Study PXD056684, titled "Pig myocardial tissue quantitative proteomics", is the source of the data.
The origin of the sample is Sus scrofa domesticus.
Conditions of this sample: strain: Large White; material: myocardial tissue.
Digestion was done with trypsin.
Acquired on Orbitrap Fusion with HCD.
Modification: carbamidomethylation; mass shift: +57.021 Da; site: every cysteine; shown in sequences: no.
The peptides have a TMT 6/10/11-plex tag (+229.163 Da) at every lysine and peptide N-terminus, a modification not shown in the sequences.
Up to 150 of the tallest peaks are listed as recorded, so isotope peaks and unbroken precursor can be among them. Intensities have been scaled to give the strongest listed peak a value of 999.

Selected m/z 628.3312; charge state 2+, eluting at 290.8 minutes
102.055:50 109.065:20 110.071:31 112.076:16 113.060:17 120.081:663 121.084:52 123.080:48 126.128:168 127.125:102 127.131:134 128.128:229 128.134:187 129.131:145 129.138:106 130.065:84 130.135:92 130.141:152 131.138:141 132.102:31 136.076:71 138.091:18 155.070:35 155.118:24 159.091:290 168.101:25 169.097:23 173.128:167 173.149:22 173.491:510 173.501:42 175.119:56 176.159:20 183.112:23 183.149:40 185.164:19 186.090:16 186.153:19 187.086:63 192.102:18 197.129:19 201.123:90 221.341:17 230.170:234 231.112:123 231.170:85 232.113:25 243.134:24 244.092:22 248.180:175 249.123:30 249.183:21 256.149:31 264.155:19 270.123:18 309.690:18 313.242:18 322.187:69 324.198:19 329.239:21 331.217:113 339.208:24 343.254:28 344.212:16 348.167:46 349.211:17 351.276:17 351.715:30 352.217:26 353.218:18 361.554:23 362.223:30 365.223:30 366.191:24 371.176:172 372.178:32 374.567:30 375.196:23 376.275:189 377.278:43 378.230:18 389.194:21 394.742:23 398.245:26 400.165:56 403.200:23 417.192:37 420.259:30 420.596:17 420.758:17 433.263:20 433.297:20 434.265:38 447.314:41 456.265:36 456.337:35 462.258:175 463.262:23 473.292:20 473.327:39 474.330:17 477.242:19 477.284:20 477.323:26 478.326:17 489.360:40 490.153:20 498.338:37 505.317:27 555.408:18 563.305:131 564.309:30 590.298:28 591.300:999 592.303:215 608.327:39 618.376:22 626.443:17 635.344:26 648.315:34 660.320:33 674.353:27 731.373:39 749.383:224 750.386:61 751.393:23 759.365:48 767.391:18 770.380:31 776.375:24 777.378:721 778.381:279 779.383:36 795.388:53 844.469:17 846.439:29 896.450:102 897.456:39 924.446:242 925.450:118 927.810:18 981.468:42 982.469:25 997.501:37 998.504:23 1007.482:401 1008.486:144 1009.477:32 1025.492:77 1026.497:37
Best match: TMEWFTVL - secure, 99%
Theoretical neutral mass: 1254.6521 Da
Share of listed intensity explained: 67%
Measured neutral mass: 1254.648 Da
Termini: one end was not made by the enzyme
Stretches of unproven order: none
Fragment ions:
591.300,b3
777.378,b4
120.081,F immonium
1007.482,b6-H2O
159.091,W immonium
778.381,b4 13C
924.446,b5
230.170,intact tag
128.128,reporter ion
749.383,a4
592.303,b3 13C
128.134,reporter ion
462.258,b2
126.128,reporter ion
173.128,TV-CO internal
130.141,reporter ion
129.131,reporter ion
1008.486,b6-H2O 13C
131.138,reporter ion
127.131,reporter ion
563.305,a3
231.112,FT-H2O internal
925.450,b5 13C
331.217,b1
129.138,reporter ion
896.450,a5
127.125,reporter ion
130.135,reporter ion
201.123,TV internal
231.170,y2
1025.492,b6
750.386,a4 13C
121.084,F immonium 13C
102.055,E immonium
759.365,b4-H2O
897.456,a5 13C
434.265,a2
1026.497,b6 13C
997.501,a6
779.383,b4 13C2
132.102,y1
249.123,FT internal
564.309,a3 13C
232.113,FT-H2O internal 13C
183.112,TV-H2O internal
751.393,a4 13C2
998.504,a6 13C
463.262,b2 13C